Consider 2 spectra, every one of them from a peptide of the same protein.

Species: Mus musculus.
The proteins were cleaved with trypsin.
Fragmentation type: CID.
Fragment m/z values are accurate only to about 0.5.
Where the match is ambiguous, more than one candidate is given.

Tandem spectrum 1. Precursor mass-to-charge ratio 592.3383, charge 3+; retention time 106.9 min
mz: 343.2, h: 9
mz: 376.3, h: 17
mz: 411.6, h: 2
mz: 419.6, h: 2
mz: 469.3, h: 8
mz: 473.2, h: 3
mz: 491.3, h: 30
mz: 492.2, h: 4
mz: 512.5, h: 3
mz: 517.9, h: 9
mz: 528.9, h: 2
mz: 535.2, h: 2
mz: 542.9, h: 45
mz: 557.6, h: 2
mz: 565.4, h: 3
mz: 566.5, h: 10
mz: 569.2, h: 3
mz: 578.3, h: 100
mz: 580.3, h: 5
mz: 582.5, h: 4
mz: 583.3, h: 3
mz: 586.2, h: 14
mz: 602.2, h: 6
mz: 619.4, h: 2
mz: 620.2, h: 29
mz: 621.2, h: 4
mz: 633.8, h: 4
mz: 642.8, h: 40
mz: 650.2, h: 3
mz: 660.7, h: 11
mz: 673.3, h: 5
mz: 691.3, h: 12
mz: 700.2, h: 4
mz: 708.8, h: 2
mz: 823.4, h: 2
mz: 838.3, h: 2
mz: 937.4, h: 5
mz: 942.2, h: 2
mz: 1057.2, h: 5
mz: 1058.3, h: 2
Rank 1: (tmt)-LPPLTADFAEDK(tmt) (confidence 0.99)
Peak assignments:
mz: 343.2, h: 9, ion: b1
mz: 376.3, h: 17, ion: y1 or b5++
mz: 411.6, h: 2, ion: n/a
mz: 419.6, h: 2, ion: n/a
mz: 469.3, h: 8, ion: b7++
mz: 473.2, h: 3, ion: y2-H2O
mz: 491.3, h: 30, ion: y2
mz: 492.2, h: 4, ion: y2 isotope
mz: 512.5, h: 3, ion: n/a
mz: 517.9, h: 9, ion: n/a
mz: 528.9, h: 2, ion: n/a
mz: 535.2, h: 2, ion: n/a
mz: 542.9, h: 45, ion: b8++
mz: 557.6, h: 2, ion: n/a
mz: 565.4, h: 3, ion: n/a
mz: 566.5, h: 10, ion: n/a
mz: 569.2, h: 3, ion: n/a
mz: 578.3, h: 100, ion: b9++
mz: 580.3, h: 5, ion: n/a
mz: 582.5, h: 4, ion: n/a
mz: 583.3, h: 3, ion: n/a
mz: 586.2, h: 14, ion: precursor-H2O+++
mz: 602.2, h: 6, ion: y3-H2O
mz: 619.4, h: 2, ion: n/a
mz: 620.2, h: 29, ion: y3
mz: 621.2, h: 4, ion: y3 isotope
mz: 633.8, h: 4, ion: b10-H2O++
mz: 642.8, h: 40, ion: b10++
mz: 650.2, h: 3, ion: n/a
mz: 660.7, h: 11, ion: n/a
mz: 673.3, h: 5, ion: y4-H2O
mz: 691.3, h: 12, ion: y4
mz: 700.2, h: 4, ion: b11++
mz: 708.8, h: 2, ion: n/a
mz: 823.4, h: 2, ion: n/a
mz: 838.3, h: 2, ion: n/a
mz: 937.4, h: 5, ion: b7
mz: 942.2, h: 2, ion: n/a
mz: 1057.2, h: 5, ion: n/a
mz: 1058.3, h: 2, ion: n/a

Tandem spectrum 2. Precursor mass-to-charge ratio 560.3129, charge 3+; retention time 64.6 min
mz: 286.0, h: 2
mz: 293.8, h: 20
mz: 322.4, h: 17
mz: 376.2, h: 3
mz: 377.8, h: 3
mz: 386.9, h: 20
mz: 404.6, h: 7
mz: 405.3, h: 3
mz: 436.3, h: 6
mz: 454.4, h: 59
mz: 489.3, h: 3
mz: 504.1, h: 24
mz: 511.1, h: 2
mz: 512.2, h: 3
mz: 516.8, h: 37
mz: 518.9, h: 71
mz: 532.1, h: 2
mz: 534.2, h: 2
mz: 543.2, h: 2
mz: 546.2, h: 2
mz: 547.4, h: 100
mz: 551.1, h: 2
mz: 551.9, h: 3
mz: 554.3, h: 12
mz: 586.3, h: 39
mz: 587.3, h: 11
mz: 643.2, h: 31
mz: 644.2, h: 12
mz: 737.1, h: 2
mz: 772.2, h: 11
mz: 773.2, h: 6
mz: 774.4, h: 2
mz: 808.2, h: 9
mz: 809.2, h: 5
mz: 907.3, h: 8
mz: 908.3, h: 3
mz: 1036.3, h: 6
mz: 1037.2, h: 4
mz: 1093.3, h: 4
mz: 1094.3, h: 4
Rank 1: (tmt)-EAC(cam)FAVEGPK(tmt)L (confidence 0.99)
Peak assignments:
mz: 286.0, h: 2, ion: n/a
mz: 293.8, h: 20, ion: y3++
mz: 322.4, h: 17, ion: y4++
mz: 376.2, h: 3, ion: n/a
mz: 377.8, h: 3, ion: n/a
mz: 386.9, h: 20, ion: y5++
mz: 404.6, h: 7, ion: b5++
mz: 405.3, h: 3, ion: n/a
mz: 436.3, h: 6, ion: y6++
mz: 454.4, h: 59, ion: b6++
mz: 489.3, h: 3, ion: y2
mz: 504.1, h: 24, ion: n/a
mz: 511.1, h: 2, ion: n/a
mz: 512.2, h: 3, ion: n/a
mz: 516.8, h: 37, ion: n/a
mz: 518.9, h: 71, ion: b7++
mz: 532.1, h: 2, ion: n/a
mz: 534.2, h: 2, ion: n/a
mz: 543.2, h: 2, ion: n/a
mz: 546.2, h: 2, ion: n/a
mz: 547.4, h: 100, ion: b8++
mz: 551.1, h: 2, ion: n/a
mz: 551.9, h: 3, ion: n/a
mz: 554.3, h: 12, ion: precursor-H2O+++
mz: 586.3, h: 39, ion: y3
mz: 587.3, h: 11, ion: y3 isotope
mz: 643.2, h: 31, ion: y4
mz: 644.2, h: 12, ion: y4 isotope
mz: 737.1, h: 2, ion: b4
mz: 772.2, h: 11, ion: y5
mz: 773.2, h: 6, ion: y5 isotope
mz: 774.4, h: 2, ion: n/a
mz: 808.2, h: 9, ion: b5
mz: 809.2, h: 5, ion: b5 isotope
mz: 907.3, h: 8, ion: b6
mz: 908.3, h: 3, ion: b6 isotope
mz: 1036.3, h: 6, ion: b7
mz: 1037.2, h: 4, ion: b7 isotope
mz: 1093.3, h: 4, ion: b8
mz: 1094.3, h: 4, ion: n/a

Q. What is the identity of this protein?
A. Albumin (ALB, P02769, Bos taurus).

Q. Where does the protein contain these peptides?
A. LPPLTADFAEDK (325-336), EACFAVEGPKL (588-598).

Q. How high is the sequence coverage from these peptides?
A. The covered part amounts to 23 of 607 residues (4%).